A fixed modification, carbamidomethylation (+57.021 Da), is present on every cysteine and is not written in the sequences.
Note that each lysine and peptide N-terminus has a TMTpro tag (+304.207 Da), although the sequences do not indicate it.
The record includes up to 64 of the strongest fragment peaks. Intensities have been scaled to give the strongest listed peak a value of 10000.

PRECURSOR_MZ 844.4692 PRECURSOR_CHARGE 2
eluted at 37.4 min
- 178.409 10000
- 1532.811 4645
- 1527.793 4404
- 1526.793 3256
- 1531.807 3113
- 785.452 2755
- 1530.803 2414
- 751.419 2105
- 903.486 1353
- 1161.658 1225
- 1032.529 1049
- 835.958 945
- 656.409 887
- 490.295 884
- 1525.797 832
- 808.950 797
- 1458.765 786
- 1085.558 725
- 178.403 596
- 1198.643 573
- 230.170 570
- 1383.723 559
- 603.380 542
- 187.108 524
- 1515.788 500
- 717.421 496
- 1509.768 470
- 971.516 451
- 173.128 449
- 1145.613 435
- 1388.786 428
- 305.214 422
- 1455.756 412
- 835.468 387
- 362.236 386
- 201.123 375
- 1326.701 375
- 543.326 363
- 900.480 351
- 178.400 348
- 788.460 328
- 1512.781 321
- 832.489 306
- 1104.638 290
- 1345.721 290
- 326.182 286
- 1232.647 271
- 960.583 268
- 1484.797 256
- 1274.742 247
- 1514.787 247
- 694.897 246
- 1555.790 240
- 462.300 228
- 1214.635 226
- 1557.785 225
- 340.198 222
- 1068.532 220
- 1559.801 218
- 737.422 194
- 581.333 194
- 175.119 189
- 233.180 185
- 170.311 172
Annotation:
187.108 y2
543.326 y5
656.409 y6
785.452 y7
900.480 y8
971.516 y9
1085.558 y10
1198.643 y11
1326.701 y12
362.236 b1
490.295 b2
603.380 b3
717.421 b4
788.460 b5
903.486 b6
1032.529 b7
1145.613 b8
1232.647 b9
1345.721 b10
751.419 b11(2+)
326.182 y3-17
1068.532 y10-17
1214.635 b9-18
1484.797 b11-17
462.300 a2
835.468 parent-18(2+)
835.958 parent-17(2+)
305.214 intact tag
Rank 1: GQLNADEISLRPA, probability 99%
Formula: C66[13C]7H123N19[15N]2O24; Protein match: Eukaryotic translation initiation factor 4 gamma 2 (EIF4G2, P78344); Residues: 465-477; Taxon: Homo sapiens; Neutral mass: 1686.924 Da; Termini: one end was not made by the enzyme

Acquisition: Sample source (organism): Homo sapiens. Recorded for this sample: strain: HCT116; material: cell lysate; extract: soluble fraction after 48-58 °C heat gradient; multiplexed treatments: water control, O-acetyl-ADP-ribose, ADP-ribose, nicotinamide, NAD, AMP (1 mM each). Protein digestion was performed with trypsin. The measurements used Orbitrap Fusion Lumos as the mass spectrometer and HCD for fragmentation.